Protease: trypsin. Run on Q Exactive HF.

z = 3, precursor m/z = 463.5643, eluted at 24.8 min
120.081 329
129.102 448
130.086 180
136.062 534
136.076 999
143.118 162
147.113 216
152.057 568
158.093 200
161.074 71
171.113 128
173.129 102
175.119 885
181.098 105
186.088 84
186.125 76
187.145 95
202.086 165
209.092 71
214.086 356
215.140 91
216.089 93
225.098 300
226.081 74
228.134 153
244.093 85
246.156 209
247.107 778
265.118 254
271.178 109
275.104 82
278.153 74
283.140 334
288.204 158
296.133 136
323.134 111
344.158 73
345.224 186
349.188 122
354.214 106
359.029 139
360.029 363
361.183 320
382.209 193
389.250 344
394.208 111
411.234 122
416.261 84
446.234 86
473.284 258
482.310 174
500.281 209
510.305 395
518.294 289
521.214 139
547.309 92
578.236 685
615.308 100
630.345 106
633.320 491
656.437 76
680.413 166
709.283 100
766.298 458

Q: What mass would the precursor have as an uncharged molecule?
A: First m/z − 1.00728, then × 3: 1387.671 Da.

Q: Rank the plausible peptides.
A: KPGQVIGMGC(cam)GER
Reliability: very high
Runners-up: n/a

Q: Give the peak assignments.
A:
158.093  y1-NH3
175.119  y1
181.098  y3 2+
283.140  int. PGQ
344.158  y3-NH3
361.183  y3
382.209  int. PGQV
394.208  b4-NH3
411.234  b4
482.310  a5
510.305  b5
521.214  y4
578.236  y5
680.413  b7
709.283  y6
766.298  y7

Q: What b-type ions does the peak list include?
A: b4, b5 and b7.

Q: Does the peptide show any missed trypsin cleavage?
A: Zero missed sites.

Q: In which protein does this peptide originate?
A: Glutamate--cysteine ligase (gshA, B4EUV9, Proteus mirabilis), residues 386 to 398.

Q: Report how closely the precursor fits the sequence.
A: Error in ppm: +0.7 (calculated m/z 463.5640).